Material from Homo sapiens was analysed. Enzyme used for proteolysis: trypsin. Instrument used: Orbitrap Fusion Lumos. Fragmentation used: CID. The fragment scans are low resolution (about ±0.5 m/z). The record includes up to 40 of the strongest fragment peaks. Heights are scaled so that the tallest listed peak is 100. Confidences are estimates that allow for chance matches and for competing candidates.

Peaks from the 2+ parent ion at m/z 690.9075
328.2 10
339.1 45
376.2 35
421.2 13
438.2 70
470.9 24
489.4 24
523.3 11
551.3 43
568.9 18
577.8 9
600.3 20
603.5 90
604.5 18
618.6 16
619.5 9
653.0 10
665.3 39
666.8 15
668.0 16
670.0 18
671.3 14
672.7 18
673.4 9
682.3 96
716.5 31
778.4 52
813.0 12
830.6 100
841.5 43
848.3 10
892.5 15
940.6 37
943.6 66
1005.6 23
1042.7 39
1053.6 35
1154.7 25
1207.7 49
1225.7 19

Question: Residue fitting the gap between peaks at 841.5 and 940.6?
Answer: The gap amounts to 99.1; the matching residue is valine (V) at residue mass 99.1.

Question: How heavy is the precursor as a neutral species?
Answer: 1379.800 Da, found by subtracting 1.00728 from the m/z and multiplying the difference by 2.

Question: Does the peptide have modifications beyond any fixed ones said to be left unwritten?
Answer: Yes. To be listed: a TMT 6/10/11-plex tag on the N-terminus.

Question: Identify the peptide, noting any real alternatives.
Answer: (tmt)-QLELQVLTAH, almost certain, 99%

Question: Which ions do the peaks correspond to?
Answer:
m/z 328.2: y(3)
m/z 600.3: b(3)
m/z 682.3: precursor-H2O++
m/z 841.5: b(5)
m/z 892.5: y(8)-H2O
m/z 940.6: b(6)
m/z 1005.6: y(9)-H2O
m/z 1053.6: b(7)
m/z 1154.7: b(8)
m/z 1207.7: b(9)-H2O
m/z 1225.7: b(9)

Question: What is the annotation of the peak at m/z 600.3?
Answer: m/z 600.3, ion b(3), the first 3 residues (QLE), charge 1+.